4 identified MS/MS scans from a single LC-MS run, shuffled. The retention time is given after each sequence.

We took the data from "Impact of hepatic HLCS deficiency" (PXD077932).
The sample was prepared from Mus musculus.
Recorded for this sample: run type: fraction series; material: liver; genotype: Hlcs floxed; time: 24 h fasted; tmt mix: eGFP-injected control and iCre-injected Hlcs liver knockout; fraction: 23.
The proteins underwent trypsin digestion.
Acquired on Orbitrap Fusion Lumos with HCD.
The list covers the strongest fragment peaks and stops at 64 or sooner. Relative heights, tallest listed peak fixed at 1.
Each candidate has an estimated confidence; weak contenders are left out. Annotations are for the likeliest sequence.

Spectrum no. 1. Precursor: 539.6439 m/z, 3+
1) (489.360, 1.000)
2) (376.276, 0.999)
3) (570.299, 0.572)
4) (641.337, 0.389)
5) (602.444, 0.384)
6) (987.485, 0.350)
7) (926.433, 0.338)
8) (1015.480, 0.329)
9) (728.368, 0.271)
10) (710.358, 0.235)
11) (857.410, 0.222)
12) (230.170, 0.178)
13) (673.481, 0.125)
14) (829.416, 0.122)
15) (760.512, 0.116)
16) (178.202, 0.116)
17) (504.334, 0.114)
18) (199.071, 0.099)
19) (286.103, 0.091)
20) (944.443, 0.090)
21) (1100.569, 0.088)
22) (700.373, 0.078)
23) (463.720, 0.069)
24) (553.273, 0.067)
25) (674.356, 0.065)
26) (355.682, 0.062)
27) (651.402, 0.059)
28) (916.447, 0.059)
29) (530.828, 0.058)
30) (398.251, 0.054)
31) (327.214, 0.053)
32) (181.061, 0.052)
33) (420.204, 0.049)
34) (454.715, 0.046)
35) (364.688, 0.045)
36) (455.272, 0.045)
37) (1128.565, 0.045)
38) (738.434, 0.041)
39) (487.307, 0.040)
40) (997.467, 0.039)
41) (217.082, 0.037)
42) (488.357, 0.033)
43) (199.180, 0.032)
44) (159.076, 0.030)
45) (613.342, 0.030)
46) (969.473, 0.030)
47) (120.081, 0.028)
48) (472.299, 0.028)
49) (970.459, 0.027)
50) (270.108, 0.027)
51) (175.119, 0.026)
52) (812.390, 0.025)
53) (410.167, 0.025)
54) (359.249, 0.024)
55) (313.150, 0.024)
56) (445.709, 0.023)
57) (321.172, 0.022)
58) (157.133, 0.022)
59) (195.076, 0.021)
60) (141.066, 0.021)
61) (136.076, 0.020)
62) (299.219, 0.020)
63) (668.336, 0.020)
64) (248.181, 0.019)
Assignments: 141.07 internal-AS-H2O, 159.08 internal-AS, 199.07 internal-SE-H2O, 217.08 internal-SE, 230.17 cleaved tag, 299.22 a3, 321.17 b7 2+, 327.21 b3, 355.68 b8-H2O 2+, 359.25 y1-NH3, 364.69 b8 2+, 376.28 y1, 398.25 b4, 420.20 b9-H2O 2+, 455.27 b5, 463.72 b10-H2O 2+, 489.36 y2, 553.27 b6-NH3, 570.30 b6, 602.44 y3, 613.34 a7, 641.34 b7, 673.48 y4, 700.37 a8, 710.36 b8-H2O, 728.37 b8, 760.51 y5, 829.42 a9, 857.41 b9, 916.45 a10, 926.43 b10-H2O, 944.44 b10, 987.49 a11, 997.47 b11-H2O, 1015.48 b11, 1100.57 a12, 1128.57 b12
Call: RAVAGDASESALLK[TMT6plex]
How sure: 0.99
RT (min): 38.7

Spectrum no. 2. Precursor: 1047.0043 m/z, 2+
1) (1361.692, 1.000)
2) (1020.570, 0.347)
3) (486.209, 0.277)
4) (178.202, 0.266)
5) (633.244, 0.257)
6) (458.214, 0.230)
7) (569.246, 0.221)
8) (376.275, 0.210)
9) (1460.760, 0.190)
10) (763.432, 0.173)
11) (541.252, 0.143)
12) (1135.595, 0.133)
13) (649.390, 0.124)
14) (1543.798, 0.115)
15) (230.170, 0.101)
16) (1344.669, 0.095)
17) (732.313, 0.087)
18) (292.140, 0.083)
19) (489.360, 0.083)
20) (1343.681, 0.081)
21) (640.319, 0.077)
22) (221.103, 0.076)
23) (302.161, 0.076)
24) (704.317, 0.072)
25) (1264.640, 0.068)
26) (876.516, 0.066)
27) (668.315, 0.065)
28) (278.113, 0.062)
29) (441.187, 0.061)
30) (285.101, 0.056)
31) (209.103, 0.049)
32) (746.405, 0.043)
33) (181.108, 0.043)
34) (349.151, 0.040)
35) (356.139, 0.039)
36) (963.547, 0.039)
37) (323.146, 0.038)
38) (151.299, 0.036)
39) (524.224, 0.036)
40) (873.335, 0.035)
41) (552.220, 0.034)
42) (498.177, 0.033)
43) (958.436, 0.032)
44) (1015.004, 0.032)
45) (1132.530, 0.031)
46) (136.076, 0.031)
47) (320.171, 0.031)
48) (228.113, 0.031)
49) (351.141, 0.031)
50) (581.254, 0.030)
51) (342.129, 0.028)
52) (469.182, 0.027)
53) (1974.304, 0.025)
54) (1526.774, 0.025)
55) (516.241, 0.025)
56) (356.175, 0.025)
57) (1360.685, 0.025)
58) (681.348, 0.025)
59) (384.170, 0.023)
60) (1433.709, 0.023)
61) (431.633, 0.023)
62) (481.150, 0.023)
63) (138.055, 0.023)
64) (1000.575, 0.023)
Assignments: 136.08 imm(Y), 181.11 internal-AH-CO, 209.10 internal-AH, 230.17 cleaved tag, 278.11 b2, 285.10 internal-HM[Oxidation], 323.15 internal-NAH, 342.13 internal-PED, 349.15 b3, 356.14 internal-AHM[Oxidation], 376.28 y1, 384.17 internal-HM[Oxidation]V, 458.21 a4, 469.18 b4-NH3, 486.21 b4, 489.36 y2, 569.25 b5-CH4SO, 633.24 b5, 649.39 y3, 668.32 b6-CH4SO, 681.35 y10 2+, 704.32 a6, 732.31 b6, 746.41 y4-NH3, 763.43 y4, 876.52 y5, 963.55 y6, 1015.00 parent-CH4SO 2+, 1020.57 y7, 1135.60 y8, 1264.64 y9, 1343.68 y10-H2O, 1344.67 y10-NH3, 1361.69 y10, 1460.76 y11, 1543.80 y12-CH4SO
Call: YNAHM[Oxidation]VPEDGSLNC[Carbamidomethyl]LK[TMT6plex]
How sure: 0.99
RT (min): 44.8

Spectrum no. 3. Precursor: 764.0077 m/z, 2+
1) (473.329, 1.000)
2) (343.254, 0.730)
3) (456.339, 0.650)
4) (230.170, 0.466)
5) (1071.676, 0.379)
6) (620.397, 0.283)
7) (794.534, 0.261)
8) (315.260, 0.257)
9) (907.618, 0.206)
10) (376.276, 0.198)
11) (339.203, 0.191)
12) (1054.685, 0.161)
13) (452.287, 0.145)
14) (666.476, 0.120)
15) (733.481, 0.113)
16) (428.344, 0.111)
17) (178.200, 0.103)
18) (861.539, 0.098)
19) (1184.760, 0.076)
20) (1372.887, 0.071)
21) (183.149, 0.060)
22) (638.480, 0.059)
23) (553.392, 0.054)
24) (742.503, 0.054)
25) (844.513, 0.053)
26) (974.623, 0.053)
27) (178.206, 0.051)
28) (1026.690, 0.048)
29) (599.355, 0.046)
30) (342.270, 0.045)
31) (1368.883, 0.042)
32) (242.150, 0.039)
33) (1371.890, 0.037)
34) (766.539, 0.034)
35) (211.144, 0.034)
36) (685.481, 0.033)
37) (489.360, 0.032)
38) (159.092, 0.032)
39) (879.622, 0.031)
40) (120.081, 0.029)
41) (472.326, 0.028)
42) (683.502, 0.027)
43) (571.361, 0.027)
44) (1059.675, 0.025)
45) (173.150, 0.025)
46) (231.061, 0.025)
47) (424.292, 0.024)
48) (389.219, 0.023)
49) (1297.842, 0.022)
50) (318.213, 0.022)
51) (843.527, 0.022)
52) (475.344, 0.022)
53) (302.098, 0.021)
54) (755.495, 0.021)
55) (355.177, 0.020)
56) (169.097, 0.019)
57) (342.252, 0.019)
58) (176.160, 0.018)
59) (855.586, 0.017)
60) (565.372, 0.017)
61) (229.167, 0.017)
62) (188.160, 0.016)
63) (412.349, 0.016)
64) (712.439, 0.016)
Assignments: 120.08 imm(F), 183.15 internal-LP-CO, 211.14 internal-LP, 230.17 cleaved tag, 242.15 internal-IQ, 315.26 a1, 339.20 internal-PIQ, 343.25 b1, 376.28 y1, 389.22 internal-QLF, 428.34 a2, 452.29 internal-LPIQ, 456.34 b2, 473.33 y2, 553.39 b3, 599.36 internal-PIQLF, 620.40 y3, 638.48 a4, 666.48 b4, 733.48 y4, 755.50 parent-NH3 2+, 766.54 a5, 794.53 b5, 844.51 y5-NH3, 861.54 y5, 879.62 a6, 907.62 b6, 974.62 y6, 1026.69 a7, 1054.69 b7, 1071.68 y7, 1184.76 y8
Call: [TMT6plex]-LLPIQLFPK[TMT6plex]
How sure: 0.99
RT (min): 76.7

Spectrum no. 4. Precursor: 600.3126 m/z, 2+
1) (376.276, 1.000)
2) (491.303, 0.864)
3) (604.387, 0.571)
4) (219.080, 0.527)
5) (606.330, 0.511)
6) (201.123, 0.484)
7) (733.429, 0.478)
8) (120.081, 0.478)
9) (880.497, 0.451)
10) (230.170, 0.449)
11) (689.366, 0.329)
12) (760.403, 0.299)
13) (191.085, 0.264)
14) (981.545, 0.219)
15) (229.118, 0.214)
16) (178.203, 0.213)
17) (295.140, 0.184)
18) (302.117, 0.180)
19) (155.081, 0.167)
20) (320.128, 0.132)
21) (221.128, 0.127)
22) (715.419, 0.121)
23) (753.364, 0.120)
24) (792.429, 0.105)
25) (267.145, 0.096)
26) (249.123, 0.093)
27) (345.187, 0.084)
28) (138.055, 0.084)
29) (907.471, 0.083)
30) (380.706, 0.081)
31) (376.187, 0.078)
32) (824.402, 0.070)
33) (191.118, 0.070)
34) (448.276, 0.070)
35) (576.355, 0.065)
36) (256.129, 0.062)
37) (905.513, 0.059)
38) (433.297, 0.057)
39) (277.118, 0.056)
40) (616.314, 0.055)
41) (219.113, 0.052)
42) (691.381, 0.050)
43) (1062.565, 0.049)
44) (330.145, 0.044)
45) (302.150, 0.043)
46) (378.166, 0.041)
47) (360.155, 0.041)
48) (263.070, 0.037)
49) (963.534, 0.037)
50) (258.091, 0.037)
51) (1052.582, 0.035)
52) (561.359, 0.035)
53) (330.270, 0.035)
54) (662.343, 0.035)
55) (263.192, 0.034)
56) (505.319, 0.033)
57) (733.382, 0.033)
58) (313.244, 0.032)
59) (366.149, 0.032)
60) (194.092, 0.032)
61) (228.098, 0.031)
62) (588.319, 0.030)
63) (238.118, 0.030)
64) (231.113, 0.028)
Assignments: 120.08 imm(F), 155.08 b2-CH4SO, 191.09 a2, 201.12 internal-ID-CO, 219.08 b2, 221.13 internal-TF-CO, 229.12 internal-ID, 230.17 cleaved tag, 231.11 internal-TF-H2O, 249.12 internal-TF, 256.13 b3-CH4SO, 277.12 internal-FE, 302.12 b3-H2O, 320.13 b3, 360.16 internal-TFE-H2O, 376.28 y1, 378.17 internal-TFE, 491.30 y2, 604.39 y3, 715.42 y4-H2O, 733.43 y4, 880.50 y5, 963.53 y6-H2O, 981.55 y6, 1052.58 y7
Call: M[Oxidation]ATFEIDK[TMT6plex]
How sure: 0.99
RT (min): 47.6